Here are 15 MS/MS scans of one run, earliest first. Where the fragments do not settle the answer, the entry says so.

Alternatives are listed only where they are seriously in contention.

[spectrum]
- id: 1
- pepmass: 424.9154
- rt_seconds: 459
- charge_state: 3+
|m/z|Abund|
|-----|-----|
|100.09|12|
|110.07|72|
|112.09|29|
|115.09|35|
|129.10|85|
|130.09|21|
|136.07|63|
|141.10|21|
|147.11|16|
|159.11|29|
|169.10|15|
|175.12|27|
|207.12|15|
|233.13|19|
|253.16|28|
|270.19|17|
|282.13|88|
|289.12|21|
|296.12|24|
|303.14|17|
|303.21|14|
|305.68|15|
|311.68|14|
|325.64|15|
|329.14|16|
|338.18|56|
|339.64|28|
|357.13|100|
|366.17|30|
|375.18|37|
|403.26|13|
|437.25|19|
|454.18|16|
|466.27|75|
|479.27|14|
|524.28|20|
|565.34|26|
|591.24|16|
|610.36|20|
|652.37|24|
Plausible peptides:
1. LRKPDPYK[Carbamidomethyl]AK 40%
Peak identities: Imm-R-17 at 112.09, y1-18 at 129.10, y1-17 at 130.09, Imm-Y at 136.07, y1 at 147.11, b2-17 at 253.16, b2 at 270.19, b5^2+ at 305.68, y3 at 403.26, b5 at 610.36

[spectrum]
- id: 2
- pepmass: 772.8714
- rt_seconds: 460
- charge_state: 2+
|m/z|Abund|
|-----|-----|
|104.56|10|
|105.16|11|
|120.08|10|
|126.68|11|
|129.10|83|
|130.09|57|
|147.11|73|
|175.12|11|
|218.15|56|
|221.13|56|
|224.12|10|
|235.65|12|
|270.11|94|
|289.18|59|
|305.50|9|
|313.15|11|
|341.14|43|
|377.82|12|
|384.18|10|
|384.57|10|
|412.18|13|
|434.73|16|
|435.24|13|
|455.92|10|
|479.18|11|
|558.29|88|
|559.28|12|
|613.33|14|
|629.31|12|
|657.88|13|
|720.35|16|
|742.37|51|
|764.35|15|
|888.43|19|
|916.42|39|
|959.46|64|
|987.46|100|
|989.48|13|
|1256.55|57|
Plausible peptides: unidentified

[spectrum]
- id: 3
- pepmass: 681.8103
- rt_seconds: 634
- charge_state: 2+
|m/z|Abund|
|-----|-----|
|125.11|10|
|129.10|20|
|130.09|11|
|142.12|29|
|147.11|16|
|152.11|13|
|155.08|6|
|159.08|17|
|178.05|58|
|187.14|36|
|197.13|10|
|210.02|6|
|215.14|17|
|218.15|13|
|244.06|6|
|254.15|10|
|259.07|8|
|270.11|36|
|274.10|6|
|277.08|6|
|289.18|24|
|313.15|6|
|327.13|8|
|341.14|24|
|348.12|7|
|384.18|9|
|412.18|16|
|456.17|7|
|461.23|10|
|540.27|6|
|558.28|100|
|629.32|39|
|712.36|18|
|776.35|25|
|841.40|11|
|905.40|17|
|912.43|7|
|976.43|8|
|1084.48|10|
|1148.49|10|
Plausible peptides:
1. LTGN[Deamidated]AEM[Oxidation]APGDAAK 99%
Error: -5.3 ppm; Protein: Large ribosomal subunit protein bL35 (rpmI, O88059)
Peak identities: y1-18 at 129.10, y1-17 at 130.09, y1 at 147.11, int. PG at 155.08, int. TG at 159.08, a2 at 187.14, b2-18 at 197.13, b2 at 215.14, y2 at 218.15, b3-18 at 254.15, int. EM[Oxidation]-18 at 259.07, int. PGD at 270.11, int. TGN[Deamidated] at 274.10, int. EM[Oxidation] at 277.08, y3 at 289.18, int. APGD at 341.14, int. AEM[Oxidation] at 348.12, y5 at 461.23, y6-18 at 540.27, y6 at 558.28, y7 at 629.32, y8-64 at 712.36, y8 at 776.35, y9-64 at 841.40, y9 at 905.40, y10-64 at 912.43, y10 at 976.43, y12-64 at 1084.48, y12 at 1148.49

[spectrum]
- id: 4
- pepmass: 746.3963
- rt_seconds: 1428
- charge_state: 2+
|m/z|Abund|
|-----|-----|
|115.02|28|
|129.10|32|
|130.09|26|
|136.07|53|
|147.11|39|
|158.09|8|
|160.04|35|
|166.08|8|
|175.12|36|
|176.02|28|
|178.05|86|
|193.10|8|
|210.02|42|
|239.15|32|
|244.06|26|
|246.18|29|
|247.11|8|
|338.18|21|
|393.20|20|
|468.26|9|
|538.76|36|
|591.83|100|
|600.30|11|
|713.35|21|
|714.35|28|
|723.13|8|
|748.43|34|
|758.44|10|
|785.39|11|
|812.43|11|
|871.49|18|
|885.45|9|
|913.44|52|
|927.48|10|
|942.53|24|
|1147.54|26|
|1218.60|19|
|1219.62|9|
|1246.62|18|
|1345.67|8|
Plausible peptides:
1. RSLGE[Carbamidomethyl]NAQYAVVK 20%
2. [Carbamidomethyl]-RSLGENAQYAVVK 20%
The fragments leave the site open.
Peak identities (top candidate): y1-18 at 129.10, y1-17 at 130.09, Imm-Y at 136.07, y1 at 147.11, y2 at 246.18, b7^2+ at 393.20, b9^2+ at 538.76, b5 at 600.30, b6 at 714.35, b7 at 785.39, a8 at 885.45, b8 at 913.44, b10 at 1147.54, b11 at 1246.62, b12 at 1345.67

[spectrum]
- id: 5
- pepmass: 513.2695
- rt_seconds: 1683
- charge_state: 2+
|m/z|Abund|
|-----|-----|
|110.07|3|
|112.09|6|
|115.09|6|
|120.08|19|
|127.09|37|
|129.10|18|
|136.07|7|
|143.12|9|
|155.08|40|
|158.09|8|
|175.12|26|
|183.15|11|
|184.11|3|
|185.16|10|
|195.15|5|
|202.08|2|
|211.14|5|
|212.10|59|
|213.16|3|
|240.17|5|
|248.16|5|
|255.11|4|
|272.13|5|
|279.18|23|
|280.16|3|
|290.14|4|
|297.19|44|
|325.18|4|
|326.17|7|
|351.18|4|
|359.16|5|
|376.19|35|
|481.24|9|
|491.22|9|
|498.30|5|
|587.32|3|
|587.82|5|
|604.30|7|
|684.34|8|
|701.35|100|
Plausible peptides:
1. GPGIPLDSNR 99%
Error: -5.6 ppm; Protein: Large ribosomal subunit protein uL1 (rplA, P48950)
Peak identities: Imm-R-17 at 112.09, a2 at 127.09, b2 at 155.08, y1-17 at 158.09, y1 at 175.12, int. IP-28 at 183.15, a3 at 184.11, int. SN at 202.08, int. IP at 211.14, b3 at 212.10, y2-17 at 272.13, a4 at 297.19, b4 at 325.18, int. PLD at 326.17, y6^2+ at 351.18, y3-17 at 359.16, y3 at 376.19, y4 at 491.22, y5 at 604.30, y6 at 701.35

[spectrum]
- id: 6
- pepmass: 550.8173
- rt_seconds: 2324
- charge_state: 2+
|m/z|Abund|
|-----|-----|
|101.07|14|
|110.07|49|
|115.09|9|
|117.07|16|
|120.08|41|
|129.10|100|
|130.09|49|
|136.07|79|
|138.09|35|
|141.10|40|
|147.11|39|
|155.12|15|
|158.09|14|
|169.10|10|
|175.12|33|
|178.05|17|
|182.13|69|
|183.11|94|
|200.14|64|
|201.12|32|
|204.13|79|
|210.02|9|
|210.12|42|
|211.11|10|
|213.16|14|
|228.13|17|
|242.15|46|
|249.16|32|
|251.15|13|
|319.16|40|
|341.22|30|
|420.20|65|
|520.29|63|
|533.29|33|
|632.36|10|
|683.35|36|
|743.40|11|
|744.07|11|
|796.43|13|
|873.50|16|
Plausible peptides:
1. QVLQVITD[Carbamidomethyl]K 75%
Peak identities: a1 at 101.07, y1-18 at 129.10, y1-17 at 130.09, y1 at 147.11, a2 at 200.14, b2-18 at 210.12, b2-17 at 211.11, b2 at 228.13, y2 at 319.16, b3 at 341.22, y3 at 420.20, y4 at 533.29, y5 at 632.36, y6-17 at 743.40, y7 at 873.50

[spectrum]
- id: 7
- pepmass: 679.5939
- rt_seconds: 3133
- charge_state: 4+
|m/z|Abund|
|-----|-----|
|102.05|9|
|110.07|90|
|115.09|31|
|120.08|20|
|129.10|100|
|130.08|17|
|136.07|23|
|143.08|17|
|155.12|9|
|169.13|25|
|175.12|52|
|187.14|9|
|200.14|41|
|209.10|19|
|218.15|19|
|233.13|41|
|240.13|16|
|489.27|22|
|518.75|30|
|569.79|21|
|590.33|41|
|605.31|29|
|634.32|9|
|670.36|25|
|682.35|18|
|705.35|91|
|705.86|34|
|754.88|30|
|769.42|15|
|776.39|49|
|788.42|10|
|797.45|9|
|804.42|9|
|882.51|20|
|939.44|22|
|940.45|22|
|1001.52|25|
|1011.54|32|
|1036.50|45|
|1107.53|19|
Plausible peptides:
1. AATGSAKDSVLHAAEVVAPYADTAKDR selected as M+1 99%
Protein: Regulatory protein (SCO3857, Q9XA07)
Peak identities: Imm-E at 102.05, Imm-H at 110.07, a2 at 115.09, Imm-Y at 136.07, b2 at 143.08, y1 at 175.12, int. AK at 200.14, int. HA at 209.10, y4 at 489.27, y9^2+ at 518.75, b12^2+ at 569.79, y5 at 590.33, b13^2+ at 605.31, y6 at 705.35, b16^2+ at 754.88, y7 at 776.39, b17^2+ at 804.42, y8 at 939.44, y8 isotope at 940.45, b11 at 1001.52, y9 at 1036.50, y10 at 1107.53

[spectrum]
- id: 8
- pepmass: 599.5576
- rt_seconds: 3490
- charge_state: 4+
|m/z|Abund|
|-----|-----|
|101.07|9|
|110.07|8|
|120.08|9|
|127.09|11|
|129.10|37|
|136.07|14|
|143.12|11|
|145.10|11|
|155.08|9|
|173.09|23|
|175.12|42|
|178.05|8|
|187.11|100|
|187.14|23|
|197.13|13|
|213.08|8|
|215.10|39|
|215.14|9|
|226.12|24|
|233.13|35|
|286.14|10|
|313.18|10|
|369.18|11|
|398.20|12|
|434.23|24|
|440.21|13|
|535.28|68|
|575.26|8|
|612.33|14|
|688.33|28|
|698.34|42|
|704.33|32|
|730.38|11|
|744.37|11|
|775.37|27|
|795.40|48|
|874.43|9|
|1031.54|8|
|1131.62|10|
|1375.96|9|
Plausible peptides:
1. DVATAVKN[Deamidated]SREMALLPYTSTAR 90%
Error: -8.3 ppm; Protein: Small ribosomal subunit protein bS18A (rpsR1, P66470)
Peak identities: Imm-Y at 136.07, int. AT-28 at 145.10, int. AT-18 at 155.08, int. AT at 173.09, y1 at 175.12, a2 at 187.11, b2 at 215.10, b3 at 286.14, b4-18 at 369.18, y7^2+ at 398.20, y4 at 434.23, b5-18 at 440.21, y5 at 535.28, y11^2+ at 612.33, y6 at 698.34, b14^2+ at 744.37, y7 at 795.40

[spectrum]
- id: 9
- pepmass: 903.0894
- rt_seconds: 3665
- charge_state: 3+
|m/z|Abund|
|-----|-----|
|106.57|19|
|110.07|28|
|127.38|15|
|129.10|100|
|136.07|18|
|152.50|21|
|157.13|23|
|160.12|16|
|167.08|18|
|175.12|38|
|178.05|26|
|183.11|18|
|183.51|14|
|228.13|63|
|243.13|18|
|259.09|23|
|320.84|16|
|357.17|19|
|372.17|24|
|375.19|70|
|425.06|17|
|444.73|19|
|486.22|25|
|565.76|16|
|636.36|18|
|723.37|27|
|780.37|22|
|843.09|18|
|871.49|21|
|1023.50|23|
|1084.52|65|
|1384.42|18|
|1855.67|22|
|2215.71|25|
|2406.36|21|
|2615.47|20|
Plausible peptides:
1. [Carbamyl]-AIEEIGKYHPTYNPSVM[Oxidation]EVDAER 40%
Peak identities: Imm-H at 110.07, Imm-Y at 136.07, y1 at 175.12, b2 at 228.13, b3 at 357.17, int. IEE at 372.17, y3 at 375.19, b4 at 486.22, y10-18^2+ at 565.76, b13^2+ at 780.37, b9 at 1084.52

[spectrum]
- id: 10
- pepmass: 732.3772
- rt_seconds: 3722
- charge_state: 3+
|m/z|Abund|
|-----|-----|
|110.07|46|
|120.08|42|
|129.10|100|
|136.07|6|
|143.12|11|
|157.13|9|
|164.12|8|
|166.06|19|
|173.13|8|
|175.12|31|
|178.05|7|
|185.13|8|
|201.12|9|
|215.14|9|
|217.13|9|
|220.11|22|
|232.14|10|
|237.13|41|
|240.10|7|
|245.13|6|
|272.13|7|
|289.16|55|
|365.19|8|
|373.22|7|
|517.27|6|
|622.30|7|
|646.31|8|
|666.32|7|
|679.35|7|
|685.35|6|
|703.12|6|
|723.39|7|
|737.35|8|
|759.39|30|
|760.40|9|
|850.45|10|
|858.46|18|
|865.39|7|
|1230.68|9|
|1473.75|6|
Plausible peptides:
1. VHQQEVNEPFKVLELDNR selected as M+1 99%
Protein: Small ribosomal subunit protein uS9 (rpsI, Q53875)
Peak identities: Imm-H at 110.07, Imm-F at 120.08, y1 at 175.12, int. PF-28 at 217.13, b2 at 237.13, int. PF at 245.13, y2-17 at 272.13, y2 at 289.16, b3 at 365.19, int. PFK at 373.22, y4 at 517.27, b5 at 622.30, y5 at 646.31, y6 at 759.39, y7 at 858.46, y10 at 1230.68, y12 at 1473.75

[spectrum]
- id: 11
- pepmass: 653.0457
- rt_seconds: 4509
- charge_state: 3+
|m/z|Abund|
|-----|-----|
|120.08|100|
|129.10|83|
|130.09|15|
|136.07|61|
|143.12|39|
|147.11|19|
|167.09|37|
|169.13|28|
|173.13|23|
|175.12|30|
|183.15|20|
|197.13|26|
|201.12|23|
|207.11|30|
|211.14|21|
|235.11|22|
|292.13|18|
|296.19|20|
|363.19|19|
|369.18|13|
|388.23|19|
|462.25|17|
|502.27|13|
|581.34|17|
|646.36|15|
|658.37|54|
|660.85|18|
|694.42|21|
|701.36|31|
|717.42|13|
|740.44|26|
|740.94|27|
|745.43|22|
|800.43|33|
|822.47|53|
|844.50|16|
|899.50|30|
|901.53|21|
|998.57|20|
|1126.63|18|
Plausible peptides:
1. ISIPLIH[Carbamidomethyl]QVVVAQNAAAR 75%
Peak identities: a2 at 173.13, y1 at 175.12, b2 at 201.12, b3-18 at 296.19, y4 at 388.23, y5 at 502.27, int. PLIH[Carbamidomethyl]Q at 646.36, y12^2+ at 660.85, y7 at 701.36, int. PLIH[Carbamidomethyl]QV at 745.43, y8 at 800.43, y15^2+ at 822.47, y9 at 899.50, y10 at 998.57, y11 at 1126.63

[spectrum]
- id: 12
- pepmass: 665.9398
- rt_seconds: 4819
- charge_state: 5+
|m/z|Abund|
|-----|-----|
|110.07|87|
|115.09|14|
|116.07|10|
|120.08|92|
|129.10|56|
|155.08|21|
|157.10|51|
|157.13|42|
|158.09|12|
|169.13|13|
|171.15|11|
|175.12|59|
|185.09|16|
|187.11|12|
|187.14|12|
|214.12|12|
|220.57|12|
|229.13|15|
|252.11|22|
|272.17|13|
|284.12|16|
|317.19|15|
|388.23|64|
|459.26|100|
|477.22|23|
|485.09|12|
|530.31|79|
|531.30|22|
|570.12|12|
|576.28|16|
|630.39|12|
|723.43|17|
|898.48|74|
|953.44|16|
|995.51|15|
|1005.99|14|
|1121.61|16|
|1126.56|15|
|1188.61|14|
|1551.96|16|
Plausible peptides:
1. SPGEFAGGHLPGAHNVPLERLDEAAGTLAAAAAR selected as M+2 90%
Protein: Rhodanese domain-containing protein (SCO0621, Q9RD61)
Peak identities: Imm-H at 110.07, Imm-F at 120.08, int. PG at 155.08, a2 at 157.10, y1-17 at 158.09, y1 at 175.12, b2 at 185.09, a3 at 214.12, y2-17 at 229.13, int. HN at 252.11, int. PGE at 284.12, y3 at 317.19, y4 at 388.23, y5 at 459.26, b10^2+ at 477.22, y6 at 530.31, int. PGAHNV at 576.28, y18^2+ at 898.48, b10 at 953.44, b22^2+ at 1126.56

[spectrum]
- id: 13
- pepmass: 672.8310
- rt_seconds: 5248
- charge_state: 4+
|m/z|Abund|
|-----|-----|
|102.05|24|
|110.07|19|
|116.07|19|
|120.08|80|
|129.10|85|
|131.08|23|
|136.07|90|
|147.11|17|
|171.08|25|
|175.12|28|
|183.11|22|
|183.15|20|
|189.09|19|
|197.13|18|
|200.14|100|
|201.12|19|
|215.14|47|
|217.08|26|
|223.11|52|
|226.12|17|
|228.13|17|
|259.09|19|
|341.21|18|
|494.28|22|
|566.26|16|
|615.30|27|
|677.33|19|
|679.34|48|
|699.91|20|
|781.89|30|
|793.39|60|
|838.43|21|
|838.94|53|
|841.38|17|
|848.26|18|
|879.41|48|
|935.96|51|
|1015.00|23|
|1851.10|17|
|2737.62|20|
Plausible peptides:
1. TSEELVSALGDLDKVSAEYADRYR selected as M+1 90%
Protein: Glycosyltransferase (SCO2590, Q8CJZ1)
Peak identities: Imm-E at 102.05, Imm-Y at 136.07, b2-18 at 171.08, y1 at 175.12, b2 at 189.09, y3 at 494.28, y10^2+ at 615.30, y11^2+ at 679.34, y13^2+ at 793.39, y15^2+ at 879.41, y16^2+ at 935.96, y18^2+ at 1015.00

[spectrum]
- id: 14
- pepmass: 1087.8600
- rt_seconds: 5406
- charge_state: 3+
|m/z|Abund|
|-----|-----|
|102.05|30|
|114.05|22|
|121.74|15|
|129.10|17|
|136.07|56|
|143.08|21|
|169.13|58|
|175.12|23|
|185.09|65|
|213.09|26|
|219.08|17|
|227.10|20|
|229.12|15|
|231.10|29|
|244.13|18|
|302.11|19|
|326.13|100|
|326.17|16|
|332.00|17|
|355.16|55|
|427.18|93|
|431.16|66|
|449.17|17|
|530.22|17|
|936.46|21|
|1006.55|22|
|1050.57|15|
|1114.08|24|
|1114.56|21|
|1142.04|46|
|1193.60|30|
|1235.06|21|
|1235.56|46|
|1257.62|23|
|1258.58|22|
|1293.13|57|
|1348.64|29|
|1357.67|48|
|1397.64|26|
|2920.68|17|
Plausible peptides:
1. SMTEVQAESAGNAAQQAEREVGQLTKELER selected as M+1 45%
2. SMTEVQ[Deamidated]AESAGNAAQQAEREVGQLTKELER 10%
Either deamidation, or the instrument picked a heavier isotope.
Peak identities (top candidate): Imm-E at 102.05, y1 at 175.12, b2 at 219.08, b3-18 at 302.11, b4-18 at 431.16, b4 at 449.17, b5-18 at 530.22, y20^2+ at 1114.08, b24-17^2+ at 1235.06, b24-17^2+ isotope at 1235.56, y23^2+ at 1257.62, y24^2+ at 1293.13, y25-17^2+ at 1348.64

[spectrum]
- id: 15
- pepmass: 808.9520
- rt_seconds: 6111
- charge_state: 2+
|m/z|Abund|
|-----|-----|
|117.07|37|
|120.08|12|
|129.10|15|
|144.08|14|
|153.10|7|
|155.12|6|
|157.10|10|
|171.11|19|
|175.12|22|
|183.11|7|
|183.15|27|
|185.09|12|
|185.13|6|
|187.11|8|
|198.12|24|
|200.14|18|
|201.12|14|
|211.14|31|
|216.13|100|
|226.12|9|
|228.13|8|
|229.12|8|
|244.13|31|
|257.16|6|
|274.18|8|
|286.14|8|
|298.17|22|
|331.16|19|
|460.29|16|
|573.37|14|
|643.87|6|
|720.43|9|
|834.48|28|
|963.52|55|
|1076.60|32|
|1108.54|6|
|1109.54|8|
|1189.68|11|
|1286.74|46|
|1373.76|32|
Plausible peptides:
1. [Carbamidomethyl]-SVSPLIENFLSVVR 70%
Peak identities: a1 at 117.07, Imm-F at 120.08, int. SP-28 at 157.10, y1 at 175.12, int. LS-18 at 183.11, int. PL-28 at 183.15, int. SP at 185.09, int. VS at 187.11, int. LS at 201.12, int. PL at 211.14, a2 at 216.13, b2-18 at 226.12, b2 at 244.13, y2-17 at 257.16, y2 at 274.18, int. SPL at 298.17, b3 at 331.16, y4 at 460.29, y5 at 573.37, y11^2+ at 643.87, y6 at 720.43, y7 at 834.48, y8 at 963.52, y9 at 1076.60, y10 at 1189.68, y11 at 1286.74, y12 at 1373.76

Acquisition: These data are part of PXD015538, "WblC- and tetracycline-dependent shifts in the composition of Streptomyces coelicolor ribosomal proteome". The analysed material came from Streptomyces coelicolor A3(2). Conditions of this sample: strain: A3(2); material: 70S ribosome fraction; genotype: wblC deletion mutant; treatment: tetracycline; dose: 0.25 µg/ml; time: 2 h. For digestion, trypsin was used. Spectra were recorded on Q Exactive using HCD fragmentation.